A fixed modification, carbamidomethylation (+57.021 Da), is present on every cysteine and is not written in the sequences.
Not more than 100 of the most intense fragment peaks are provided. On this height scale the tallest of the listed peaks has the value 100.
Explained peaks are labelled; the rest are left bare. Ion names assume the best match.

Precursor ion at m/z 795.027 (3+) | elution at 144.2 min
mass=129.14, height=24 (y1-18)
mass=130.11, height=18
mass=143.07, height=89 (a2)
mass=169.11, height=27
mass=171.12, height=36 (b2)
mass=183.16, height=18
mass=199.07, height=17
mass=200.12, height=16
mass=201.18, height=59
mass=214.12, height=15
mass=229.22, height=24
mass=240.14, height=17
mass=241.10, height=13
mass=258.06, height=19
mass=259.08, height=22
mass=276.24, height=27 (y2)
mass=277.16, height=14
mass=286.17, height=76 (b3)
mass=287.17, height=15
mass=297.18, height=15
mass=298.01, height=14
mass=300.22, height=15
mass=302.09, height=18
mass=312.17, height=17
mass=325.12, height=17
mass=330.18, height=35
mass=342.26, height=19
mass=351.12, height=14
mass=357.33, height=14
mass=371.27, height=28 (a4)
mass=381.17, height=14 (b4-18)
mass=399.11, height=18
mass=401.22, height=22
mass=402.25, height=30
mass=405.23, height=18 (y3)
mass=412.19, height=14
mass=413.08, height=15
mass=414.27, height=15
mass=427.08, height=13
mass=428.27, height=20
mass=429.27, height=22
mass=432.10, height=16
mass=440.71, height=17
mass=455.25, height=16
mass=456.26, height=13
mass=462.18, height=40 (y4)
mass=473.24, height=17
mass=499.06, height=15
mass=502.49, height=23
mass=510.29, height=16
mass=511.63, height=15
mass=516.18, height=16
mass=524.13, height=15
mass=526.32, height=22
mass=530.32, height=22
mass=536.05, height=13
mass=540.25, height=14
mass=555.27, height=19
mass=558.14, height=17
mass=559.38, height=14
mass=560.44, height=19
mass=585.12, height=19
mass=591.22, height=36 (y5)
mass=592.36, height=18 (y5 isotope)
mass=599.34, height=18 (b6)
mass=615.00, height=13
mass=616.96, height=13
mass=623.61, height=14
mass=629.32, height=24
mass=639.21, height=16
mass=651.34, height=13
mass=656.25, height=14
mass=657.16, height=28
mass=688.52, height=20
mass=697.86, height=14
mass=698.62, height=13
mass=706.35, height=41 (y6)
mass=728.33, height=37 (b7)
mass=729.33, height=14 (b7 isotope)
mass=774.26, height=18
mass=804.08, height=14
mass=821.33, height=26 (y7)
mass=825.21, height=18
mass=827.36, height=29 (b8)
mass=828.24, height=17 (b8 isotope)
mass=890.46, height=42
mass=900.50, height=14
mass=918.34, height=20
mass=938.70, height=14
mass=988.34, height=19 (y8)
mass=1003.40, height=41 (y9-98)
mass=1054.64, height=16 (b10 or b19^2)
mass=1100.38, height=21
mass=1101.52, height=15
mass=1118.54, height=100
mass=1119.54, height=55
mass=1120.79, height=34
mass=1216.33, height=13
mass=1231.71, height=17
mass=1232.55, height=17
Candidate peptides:
- AVDLAEEVNLIDLS[+79.9663]DDEGEEK: 99%
PTMs: phosphorylation on S14 | Intensity explained: 30% | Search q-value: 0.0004 | Observed mass: 2382.059 Da

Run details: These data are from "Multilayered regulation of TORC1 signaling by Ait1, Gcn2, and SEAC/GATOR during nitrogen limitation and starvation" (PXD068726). Biological source: Saccharomyces cerevisiae. The proteins underwent trypsin digestion. Mass spectrometer: Orbitrap Fusion Lumos. Expect fragment mass errors of up to 0.5 m/z.